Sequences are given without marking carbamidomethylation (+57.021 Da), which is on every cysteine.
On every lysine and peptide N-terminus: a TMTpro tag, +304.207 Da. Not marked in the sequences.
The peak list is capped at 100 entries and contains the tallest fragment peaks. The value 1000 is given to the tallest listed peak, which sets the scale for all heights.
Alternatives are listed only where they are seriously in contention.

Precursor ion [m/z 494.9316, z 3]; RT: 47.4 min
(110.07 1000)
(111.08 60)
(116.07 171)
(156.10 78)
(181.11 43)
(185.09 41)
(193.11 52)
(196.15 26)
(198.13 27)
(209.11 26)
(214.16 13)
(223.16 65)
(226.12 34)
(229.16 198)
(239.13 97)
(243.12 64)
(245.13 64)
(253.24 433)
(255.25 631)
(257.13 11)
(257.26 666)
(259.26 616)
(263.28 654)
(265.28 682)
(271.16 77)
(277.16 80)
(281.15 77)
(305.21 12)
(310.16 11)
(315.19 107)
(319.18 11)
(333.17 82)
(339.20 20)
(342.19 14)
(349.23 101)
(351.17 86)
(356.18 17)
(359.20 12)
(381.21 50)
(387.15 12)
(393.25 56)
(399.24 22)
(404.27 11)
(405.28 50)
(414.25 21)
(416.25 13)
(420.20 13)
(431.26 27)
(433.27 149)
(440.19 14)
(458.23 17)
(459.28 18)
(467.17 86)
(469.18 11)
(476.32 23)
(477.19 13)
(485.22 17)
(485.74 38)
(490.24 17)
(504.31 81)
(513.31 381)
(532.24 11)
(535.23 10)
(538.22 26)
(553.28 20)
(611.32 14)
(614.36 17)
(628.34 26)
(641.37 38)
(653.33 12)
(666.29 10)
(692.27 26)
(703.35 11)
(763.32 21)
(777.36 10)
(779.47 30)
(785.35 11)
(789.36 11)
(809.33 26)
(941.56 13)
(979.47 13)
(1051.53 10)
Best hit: unidentified
Measured neutral mass: 1481.773 Da

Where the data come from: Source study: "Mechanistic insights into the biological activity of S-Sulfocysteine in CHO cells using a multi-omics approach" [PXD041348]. The origin of the sample is Cricetulus griseus. Conditions of this sample: run type: fraction series; strain: CHO-K1 GS; material: cells; extract: tryptic peptides, high pH reversed-phase fraction; fraction: fraction 2. Protein digestion was performed with trypsin. Measured on timsTOF Pro.